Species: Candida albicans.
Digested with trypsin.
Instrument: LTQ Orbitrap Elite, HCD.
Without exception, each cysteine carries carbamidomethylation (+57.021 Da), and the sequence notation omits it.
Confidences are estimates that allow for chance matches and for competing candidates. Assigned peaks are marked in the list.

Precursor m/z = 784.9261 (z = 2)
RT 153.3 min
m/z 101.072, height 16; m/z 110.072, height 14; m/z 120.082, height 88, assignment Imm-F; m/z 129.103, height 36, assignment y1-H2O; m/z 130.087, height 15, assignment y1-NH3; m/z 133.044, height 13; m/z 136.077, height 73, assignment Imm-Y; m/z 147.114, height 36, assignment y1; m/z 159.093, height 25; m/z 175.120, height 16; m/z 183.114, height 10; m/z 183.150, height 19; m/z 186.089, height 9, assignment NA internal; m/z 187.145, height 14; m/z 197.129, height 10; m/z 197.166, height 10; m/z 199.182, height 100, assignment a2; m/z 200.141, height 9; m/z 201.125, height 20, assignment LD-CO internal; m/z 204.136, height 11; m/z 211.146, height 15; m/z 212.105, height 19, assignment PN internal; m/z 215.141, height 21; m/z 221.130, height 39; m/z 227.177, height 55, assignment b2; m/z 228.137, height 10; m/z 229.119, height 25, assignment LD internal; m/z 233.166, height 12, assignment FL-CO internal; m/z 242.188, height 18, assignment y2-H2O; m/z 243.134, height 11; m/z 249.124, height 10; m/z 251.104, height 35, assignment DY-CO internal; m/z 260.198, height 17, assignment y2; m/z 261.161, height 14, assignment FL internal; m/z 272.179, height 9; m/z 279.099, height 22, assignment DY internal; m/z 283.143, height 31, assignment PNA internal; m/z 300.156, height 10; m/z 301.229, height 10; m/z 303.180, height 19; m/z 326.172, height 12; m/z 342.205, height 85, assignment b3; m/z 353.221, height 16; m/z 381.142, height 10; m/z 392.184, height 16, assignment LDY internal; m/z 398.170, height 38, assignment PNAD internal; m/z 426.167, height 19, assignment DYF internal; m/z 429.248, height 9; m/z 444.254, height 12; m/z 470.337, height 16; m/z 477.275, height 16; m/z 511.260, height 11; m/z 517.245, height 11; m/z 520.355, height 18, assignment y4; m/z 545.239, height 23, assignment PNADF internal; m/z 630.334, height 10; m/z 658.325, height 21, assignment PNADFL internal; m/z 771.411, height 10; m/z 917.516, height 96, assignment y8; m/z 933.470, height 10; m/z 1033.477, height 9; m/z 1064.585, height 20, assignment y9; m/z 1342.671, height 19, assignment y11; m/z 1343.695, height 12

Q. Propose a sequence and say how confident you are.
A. LLDYFPNADFLLK
Estimated confidence: 99%
Alternatives: n/a

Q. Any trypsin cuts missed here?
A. None present.

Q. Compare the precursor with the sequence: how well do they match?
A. The calculated value is m/z 784.9216, and the resulting error is +5.7 ppm.

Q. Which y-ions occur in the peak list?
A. y1, y2, y4, y8, y9 and y11.

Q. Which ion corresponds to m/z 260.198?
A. Peak m/z 260.198 -> y2: the last 2 residues (LK), charge 1+.